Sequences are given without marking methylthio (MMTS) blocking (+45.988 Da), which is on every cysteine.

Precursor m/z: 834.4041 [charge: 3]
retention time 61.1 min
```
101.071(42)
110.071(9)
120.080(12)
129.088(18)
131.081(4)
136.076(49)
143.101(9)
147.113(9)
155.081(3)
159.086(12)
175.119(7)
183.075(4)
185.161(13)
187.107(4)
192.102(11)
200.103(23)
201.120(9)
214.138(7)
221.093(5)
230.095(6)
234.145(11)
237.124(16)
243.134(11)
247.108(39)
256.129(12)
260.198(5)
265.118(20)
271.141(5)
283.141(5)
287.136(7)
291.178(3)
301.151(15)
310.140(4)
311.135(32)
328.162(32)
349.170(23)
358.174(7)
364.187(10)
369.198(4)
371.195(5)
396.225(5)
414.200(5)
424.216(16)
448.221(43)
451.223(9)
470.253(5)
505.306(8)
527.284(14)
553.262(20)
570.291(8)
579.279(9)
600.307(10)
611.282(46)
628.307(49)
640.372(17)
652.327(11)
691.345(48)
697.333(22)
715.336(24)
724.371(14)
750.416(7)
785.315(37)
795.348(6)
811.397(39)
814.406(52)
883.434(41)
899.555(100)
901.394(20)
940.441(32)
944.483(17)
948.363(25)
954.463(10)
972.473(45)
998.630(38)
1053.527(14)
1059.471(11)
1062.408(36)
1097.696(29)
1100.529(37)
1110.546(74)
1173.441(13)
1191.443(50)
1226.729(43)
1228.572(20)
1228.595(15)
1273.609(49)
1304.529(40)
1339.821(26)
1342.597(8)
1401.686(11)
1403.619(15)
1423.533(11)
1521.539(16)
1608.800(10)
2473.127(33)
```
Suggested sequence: RADEGVSVSAQQYGLESLYFD[Dehydrated]GK
How sure: 90%
Next best: n/a
Modifications: dehydration on D21
Calculated mass: 2500.1870 Da
Matched intensity: 44%
Cleavages seen: 16 of 22
Measured neutral mass: 2500.190 Da
Peak assignments:
1110.55,y10+
814.41,b8+
628.31,b6+
1273.61,y11+
136.08,immonium Y
611.28,y5+
972.47,b10+
448.22,y4+
101.07,immonium Q
883.43,b9-H2O+
811.40,y7+
1100.53,b11+
328.16,internal-AQQ
940.44,y8+
715.34,b7+
349.17,b7-H2O++
697.33,b7-H2O+
944.48,a10+
1228.60,b12+
301.15,y3+
1053.53,y9+
724.37,y6+
120.08,immonium F
954.46,b10-H2O+
364.19,internal-SLY
600.31,a6+
451.22,b9++
147.11,y1+
287.14,internal-SAQ
358.17,b7++
283.14,y3-H2O+
187.11,y2-NH3+

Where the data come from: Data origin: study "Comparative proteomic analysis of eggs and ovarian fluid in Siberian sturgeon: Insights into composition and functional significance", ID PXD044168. Organism: Acipenser baerii. Protein digestion was performed with trypsin. Analysis was carried out on Orbitrap Exploris 480.